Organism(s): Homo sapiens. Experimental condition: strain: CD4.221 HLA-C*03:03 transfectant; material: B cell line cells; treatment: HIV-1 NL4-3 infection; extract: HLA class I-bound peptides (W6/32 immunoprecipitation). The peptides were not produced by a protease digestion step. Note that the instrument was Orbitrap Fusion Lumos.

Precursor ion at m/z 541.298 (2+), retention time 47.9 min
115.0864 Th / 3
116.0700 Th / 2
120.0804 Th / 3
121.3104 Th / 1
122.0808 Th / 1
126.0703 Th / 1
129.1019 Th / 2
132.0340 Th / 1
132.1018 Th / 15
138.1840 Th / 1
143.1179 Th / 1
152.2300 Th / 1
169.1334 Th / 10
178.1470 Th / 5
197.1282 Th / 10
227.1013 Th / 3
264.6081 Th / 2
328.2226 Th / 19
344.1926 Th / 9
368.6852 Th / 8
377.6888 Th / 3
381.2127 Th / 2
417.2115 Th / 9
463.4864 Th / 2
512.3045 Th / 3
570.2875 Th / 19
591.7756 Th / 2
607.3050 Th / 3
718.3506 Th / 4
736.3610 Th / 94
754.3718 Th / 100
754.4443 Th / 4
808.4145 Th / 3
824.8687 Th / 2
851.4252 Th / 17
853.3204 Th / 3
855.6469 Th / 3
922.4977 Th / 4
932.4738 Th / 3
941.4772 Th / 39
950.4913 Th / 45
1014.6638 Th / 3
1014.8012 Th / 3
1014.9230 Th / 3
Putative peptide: KSQPEPSPVL - near certain
Mods: none
Elemental formula: C48H80N12O16
Explained intensity: 80%
Bond coverage: 5 of 9
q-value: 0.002
Order taken from the database: K1-Q3, P4-E5, P6-S7
Peak identities:
132.1018 → y1
169.1334 → int. PV-CO
197.1282 → int. PV
227.1013 → int. PE
328.2226 → y3
344.1926 → b3
368.6852 → b7-H2O 2+
377.6888 → b7 2+
381.2127 → int. PSPV
417.2115 → b8-H2O 2+
512.3045 → y5
570.2875 → b5
607.3050 → int. PEPSPV
736.3610 → b7-H2O
754.3718 → b7
851.4252 → b8
922.4977 → a9
932.4738 → b9-H2O
950.4913 → b9